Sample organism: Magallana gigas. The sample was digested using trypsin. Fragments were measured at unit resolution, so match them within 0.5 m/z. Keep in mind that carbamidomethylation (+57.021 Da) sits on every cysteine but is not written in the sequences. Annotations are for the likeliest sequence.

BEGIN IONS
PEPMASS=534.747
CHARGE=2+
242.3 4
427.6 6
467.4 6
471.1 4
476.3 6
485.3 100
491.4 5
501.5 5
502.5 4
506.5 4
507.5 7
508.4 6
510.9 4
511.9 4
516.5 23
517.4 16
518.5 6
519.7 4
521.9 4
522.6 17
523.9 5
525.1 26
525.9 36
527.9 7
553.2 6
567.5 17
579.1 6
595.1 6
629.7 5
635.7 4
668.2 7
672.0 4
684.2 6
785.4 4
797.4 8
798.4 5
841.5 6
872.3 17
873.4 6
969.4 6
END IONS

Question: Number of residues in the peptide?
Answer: A total of 10 residues.

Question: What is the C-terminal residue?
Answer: That is lysine (K).

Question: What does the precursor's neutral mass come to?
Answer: 1067.479 Da. Working: subtract the proton mass 1.00728 from the m/z, then multiply by 2.

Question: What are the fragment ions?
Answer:
ion	m/z
y5	553.2
y6	684.2
y7	785.4
y8	872.3
y9	969.4
y9++	485.3
prec-H2O++	525.9
y8 iso1	873.4

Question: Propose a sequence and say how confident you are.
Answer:
- VPSTMMMSGK: 99%

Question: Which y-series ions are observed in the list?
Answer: y5, y6, y7, y8 and y9.

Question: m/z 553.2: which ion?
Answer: Ion: y5. m/z: 553.2. Corresponds to the last 5 residues (MMSGK), charge 1+.